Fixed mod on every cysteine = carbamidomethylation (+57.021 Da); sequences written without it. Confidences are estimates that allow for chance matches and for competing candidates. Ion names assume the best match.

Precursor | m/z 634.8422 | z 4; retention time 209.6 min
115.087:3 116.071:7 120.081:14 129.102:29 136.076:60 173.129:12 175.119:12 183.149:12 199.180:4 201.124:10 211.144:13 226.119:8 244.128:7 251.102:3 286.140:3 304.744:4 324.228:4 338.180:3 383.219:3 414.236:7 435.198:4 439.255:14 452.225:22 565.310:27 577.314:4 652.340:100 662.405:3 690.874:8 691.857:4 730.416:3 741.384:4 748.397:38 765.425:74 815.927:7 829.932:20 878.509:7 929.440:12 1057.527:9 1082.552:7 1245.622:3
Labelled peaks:
y1	175.119
y2	338.180
y3	452.225
y4	565.310
y5	652.340
y6	765.425
y6²⁺	383.219
y7	878.509
b3	286.140
b4	414.236
b7	741.384
b9	929.440
b10	1057.527
b13²⁺	690.874
b14²⁺	748.397
b15²⁺	829.932
y3-NH3	435.198
internal-LS-CO	173.129
internal-PL-CO	183.149
internal-LS	201.124
internal-PL	211.144
internal-DK	244.128
internal-PLL	324.228
internal-PLLD	439.255
immonium Y	136.076
Likeliest peptide: LGDKPETGMKPLLDYLLSLNYR - near certain
PTMs: none
Molecular formula: C115H186N28O34S
Calculated mass: 2535.3407 Da
Mass error: -0.4 ppm
Intensity explained: 82%
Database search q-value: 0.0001

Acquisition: Protease: trypsin. Mass spectrometer: Q Exactive.